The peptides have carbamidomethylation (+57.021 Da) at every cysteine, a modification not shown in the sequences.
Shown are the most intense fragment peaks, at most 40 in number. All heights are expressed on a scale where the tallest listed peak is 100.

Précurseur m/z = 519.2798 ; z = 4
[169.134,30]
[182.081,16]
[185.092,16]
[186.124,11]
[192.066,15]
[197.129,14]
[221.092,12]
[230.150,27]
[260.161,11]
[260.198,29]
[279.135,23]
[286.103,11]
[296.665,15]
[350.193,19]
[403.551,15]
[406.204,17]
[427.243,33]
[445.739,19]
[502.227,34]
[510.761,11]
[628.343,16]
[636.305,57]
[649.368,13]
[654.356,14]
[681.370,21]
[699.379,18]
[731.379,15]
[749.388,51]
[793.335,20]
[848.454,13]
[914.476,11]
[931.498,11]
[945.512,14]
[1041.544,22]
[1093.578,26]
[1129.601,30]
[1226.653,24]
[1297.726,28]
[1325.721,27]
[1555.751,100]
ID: EVRDKATGGKSPVIDCTKL, 90%
Modified residues: only the fixed ones
Formula: C87H152N26O30S
Calculated monoisotopic mass: 2073.0888 Da
Error: +0.6 ppm
Intensity explained: 42%
Bond coverage: 8 of 18
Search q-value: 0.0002
Protein match: Large ribosomal subunit protein uL15 (rpl-27a, Q9BKU5)
Residues: 85-103
Organism: Caenorhabditis elegans
Peptide ends: one end was not made by the enzyme
Stretches of unproven order: E1-K5, T7-G9, K10-S11, D15-T17, K18-L19
Assignments:
260.198: y2 +KL
636.305: y5 +DCT
749.388: y6 +I
848.454: y7 +V
945.512: y8 +P
628.343: b5
699.379: b6 +A
350.193: b6^2
914.476: b9 +TGG
1129.601: b11 +KS
1226.653: b12 +P
1325.721: b13 +V
731.379: y6-H2O
681.370: b6-H2O
654.356: b13-H2O^2
1297.726: a13

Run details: The sample derives from Caenorhabditis elegans. Sample conditions: strain: syp-4::ha(ie29); gfp::cosa-1(meIs8); genotype: HA-tagged SYP-4, GFP-tagged COSA-1; material: meiotic nuclei from germline; time: young adult (48 hours after L1); medium: peptone-enriched nematode growth medium with E. coli OP50; treatment: bait: anti-HA antibody (SYP-4::HA); extract: anti-HA immunoprecipitation, in-gel digestion. Cleaved with chymotrypsin.